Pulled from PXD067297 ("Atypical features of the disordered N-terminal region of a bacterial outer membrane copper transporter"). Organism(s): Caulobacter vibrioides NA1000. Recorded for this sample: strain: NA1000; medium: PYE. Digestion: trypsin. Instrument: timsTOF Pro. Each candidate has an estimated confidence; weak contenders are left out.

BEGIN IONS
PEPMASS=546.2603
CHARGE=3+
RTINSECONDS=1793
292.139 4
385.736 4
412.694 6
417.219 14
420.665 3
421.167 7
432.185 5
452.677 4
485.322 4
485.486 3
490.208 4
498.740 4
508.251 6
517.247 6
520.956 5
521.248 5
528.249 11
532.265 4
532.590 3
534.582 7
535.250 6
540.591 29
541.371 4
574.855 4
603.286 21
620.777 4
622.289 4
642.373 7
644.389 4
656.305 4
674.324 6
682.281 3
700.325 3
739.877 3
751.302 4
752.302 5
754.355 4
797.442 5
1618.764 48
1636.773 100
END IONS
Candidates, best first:
#1 LRELEGVLAGEGQGR, carrying an iron(III) ion in place of three protons (+52.911 Da) at an undetermined site (tentative)
Precursor neutral mass: 1635.759 Da
Explained peaks: y4 (417.219), y6 (603.286), y7 (674.324), b6 (751.302), y5-H2O (528.249), y7-H2O (656.305), precursor-NH3^3 (540.591)